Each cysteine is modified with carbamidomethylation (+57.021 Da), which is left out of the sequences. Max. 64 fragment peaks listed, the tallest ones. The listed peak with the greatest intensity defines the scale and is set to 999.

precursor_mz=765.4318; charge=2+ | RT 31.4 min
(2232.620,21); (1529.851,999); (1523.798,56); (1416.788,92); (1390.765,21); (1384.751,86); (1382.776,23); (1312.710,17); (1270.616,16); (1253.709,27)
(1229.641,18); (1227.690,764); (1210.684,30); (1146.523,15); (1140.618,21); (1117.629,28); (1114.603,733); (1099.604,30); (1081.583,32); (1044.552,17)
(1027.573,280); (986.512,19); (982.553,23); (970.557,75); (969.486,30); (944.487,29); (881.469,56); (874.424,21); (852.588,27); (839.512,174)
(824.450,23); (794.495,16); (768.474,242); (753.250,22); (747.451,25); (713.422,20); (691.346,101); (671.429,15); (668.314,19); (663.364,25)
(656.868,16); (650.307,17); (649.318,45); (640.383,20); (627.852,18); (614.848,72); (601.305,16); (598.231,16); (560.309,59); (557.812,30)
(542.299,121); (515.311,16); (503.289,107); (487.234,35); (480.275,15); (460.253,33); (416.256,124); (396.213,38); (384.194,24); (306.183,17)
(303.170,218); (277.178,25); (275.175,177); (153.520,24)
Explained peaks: 275.175 a(2) | 303.170 b(2) | 416.256 b(3) | 503.289 b(4) | 515.311 y(5) | 542.299 b(5)-H2O | 557.812 y(11)^2 | 560.309 b(5) | 656.868 b(12)^2 | 671.429 y(6) | 691.346 b(6) | 768.474 y(7) | 839.512 y(8) | 970.557 y(9) | 1027.573 y(10) | 1114.603 y(11) | 1210.684 y(12)-NH3 | 1227.690 y(12) | 1312.710 b(12) | 1390.765 y(13) | 1529.851 precursor
Assignment: (+26.02)-IYISGMAPRPSLAK
ID confidence: 85%
Mods: an acetaldehyde adduct on the N-terminus
Theoretical neutral mass: 1528.8436 Da
Share of listed intensity explained: 77%
Bond coverage: 10 of 13
Organism: Homo sapiens

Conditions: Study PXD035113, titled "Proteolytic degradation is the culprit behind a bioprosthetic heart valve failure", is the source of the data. Sampled organism(s): Homo sapiens. Proteins were cut into peptides with trypsin. Which instrument? maXis.